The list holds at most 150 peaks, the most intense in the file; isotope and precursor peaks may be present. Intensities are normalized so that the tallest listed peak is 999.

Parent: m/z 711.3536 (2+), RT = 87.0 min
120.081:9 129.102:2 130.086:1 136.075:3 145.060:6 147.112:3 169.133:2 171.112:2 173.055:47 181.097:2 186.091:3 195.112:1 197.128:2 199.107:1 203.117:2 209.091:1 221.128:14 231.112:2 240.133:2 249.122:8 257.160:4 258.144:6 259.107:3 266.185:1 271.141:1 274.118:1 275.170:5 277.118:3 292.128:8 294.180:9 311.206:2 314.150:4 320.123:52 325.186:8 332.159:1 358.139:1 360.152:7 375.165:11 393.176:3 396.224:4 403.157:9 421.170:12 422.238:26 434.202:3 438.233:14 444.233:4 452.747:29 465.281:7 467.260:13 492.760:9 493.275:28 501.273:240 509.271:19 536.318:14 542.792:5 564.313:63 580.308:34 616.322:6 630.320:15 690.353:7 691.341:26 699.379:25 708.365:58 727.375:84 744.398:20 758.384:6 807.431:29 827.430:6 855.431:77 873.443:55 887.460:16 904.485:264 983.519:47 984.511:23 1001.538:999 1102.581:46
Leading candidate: (carb)-EFTPPVQAAYQK (90%)
Modifications: carbamylation on the N-terminus
Monoisotopic mass: 1420.6987 Da
Share of listed intensity explained: 84%
Source protein: Hemoglobin subunit beta (HBB, P68871)
Residues: 122-133
Stretches of unproven order: none
Identified fragments: y9 1001.538; y8 904.485; y9++ 501.273; internal PPVQAA 564.313; y6 708.365; b2 320.123; b1 173.055; y10 1102.581; y5 580.308; y8++ 452.747; y7 807.431; internal PPVQA 493.275; internal PPVQ 422.238; y6-NH3 691.341; y4 509.271; y8-NH3 887.460; internal PVQAAY 630.320; internal FT-CO 221.128; y3 438.233; internal PVQAA 467.260; b3 421.170; y9-NH3++ 492.760; Imm-F 120.081; b3-H2O 403.157; internal PPV 294.180; a2 292.128; internal PVQ 325.186; internal FT 249.122; y11-H2O++ 616.322; y2-NH3 258.144; a1 145.060; y10-H2O++ 542.792; y2 275.170; y2-H2O 257.160; internal PVQA 396.224; y8-NH3++ 444.233; a3 393.176; internal QAAY 434.202; y1 147.112; Imm-Y 136.075; y1-H2O 129.102; internal TP-H2O 181.097; internal FT-H2O 231.112; internal TP-CO 171.112; internal PV-CO 169.133; internal PV 197.128; y1-NH3 130.086; internal QAA 271.141; internal TP 199.107; internal PP 195.112

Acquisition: organism=Homo sapiens. Conditions of this sample: material: synovial tissue biopsy; clinical group: rheumatoid arthritis, myeloid pathotype; treatment: none (treatment-naive); extract: total proteome. The proteins had been digested by trypsin. The mass spectrometer was Q Exactive.